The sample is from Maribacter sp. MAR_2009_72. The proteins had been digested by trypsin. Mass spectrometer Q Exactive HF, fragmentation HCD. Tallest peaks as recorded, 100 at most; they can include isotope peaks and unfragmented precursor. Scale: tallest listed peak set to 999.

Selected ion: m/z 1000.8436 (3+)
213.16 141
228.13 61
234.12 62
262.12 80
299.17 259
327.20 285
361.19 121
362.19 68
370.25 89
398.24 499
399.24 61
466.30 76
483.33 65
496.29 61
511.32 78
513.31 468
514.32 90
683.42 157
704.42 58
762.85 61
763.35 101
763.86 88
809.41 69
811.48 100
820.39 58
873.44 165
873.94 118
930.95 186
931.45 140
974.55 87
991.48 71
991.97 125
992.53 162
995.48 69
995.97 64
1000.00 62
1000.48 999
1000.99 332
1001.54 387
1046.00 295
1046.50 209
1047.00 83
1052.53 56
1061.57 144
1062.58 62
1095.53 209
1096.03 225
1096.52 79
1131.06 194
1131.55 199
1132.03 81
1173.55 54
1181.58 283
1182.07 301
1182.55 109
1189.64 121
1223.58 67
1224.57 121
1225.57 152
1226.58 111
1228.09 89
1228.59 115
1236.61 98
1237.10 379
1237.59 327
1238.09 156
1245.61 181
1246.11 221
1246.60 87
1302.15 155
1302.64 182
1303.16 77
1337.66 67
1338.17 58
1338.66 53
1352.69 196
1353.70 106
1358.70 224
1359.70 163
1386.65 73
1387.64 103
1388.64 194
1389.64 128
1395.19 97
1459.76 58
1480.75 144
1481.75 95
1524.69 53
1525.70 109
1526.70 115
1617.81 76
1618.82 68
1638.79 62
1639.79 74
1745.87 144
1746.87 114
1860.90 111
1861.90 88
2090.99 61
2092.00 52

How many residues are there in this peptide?
A total of 27 residues.

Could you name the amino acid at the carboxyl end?
Arginine [R].

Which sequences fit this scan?
VLNAIQTAVTEN[+0.9840]GAHQYQSYQGLPQLR
Confidence in the match: 0.99

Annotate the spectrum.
[(213.16, "b(2)+"), (228.13, "internal LN"), (299.17, "internal LNA"), (327.20, "b(3)+"), (370.25, "a(4)+"), (398.24, "b(4)+"), (399.24, "b(4)+ isotope"), (483.33, "a(5)+"), (496.29, "y(4)-NH3+"), (511.32, "b(5)+"), (513.31, "y(4)+"), (514.32, "y(4)+ isotope"), (683.42, "y(6)+"), (809.41, "y(13)++"), (811.48, "y(7)+"), (873.44, "y(15)++"), (873.94, "y(15)++ isotope"), (930.95, "y(16)++"), (931.45, "y(16)++ isotope"), (974.55, "y(8)+"), (995.48, "y(17)++"), (995.97, "y(17)++ isotope"), (1046.00, "y(18)++"), (1046.50, "y(18)++ isotope"), (1047.00, "y(18)++ 2nd isotope"), (1061.57, "y(9)+"), (1062.58, "y(9)+ isotope"), (1095.53, "b(20)++"), (1096.03, "b(20)++ isotope"), (1131.06, "y(20)++"), (1181.58, "y(21)++"), (1189.64, "y(10)+"), (1236.61, "y(22)-H2O++"), (1237.10, "y(22)-NH3++"), (1237.59, "y(22)-NH3++ isotope"), (1238.09, "y(22)-NH3++ 2nd isotope"), (1245.61, "y(22)++"), (1246.11, "y(22)++ isotope"), (1246.60, "y(22)++ 2nd isotope"), (1302.15, "y(23)++"), (1302.64, "y(23)++ isotope"), (1303.16, "y(23)++ 2nd isotope"), (1337.66, "y(24)++"), (1338.17, "y(24)++ isotope"), (1352.69, "y(11)+"), (1353.70, "y(11)+ isotope"), (1480.75, "y(12)+"), (1481.75, "y(12)+ isotope"), (1617.81, "y(13)+"), (1618.82, "y(13)+ isotope"), (1745.87, "y(15)+"), (1746.87, "y(15)+ isotope"), (1860.90, "y(16)+"), (1861.90, "y(16)+ isotope"), (2090.99, "y(18)+"), (2092.00, "y(18)+ isotope")]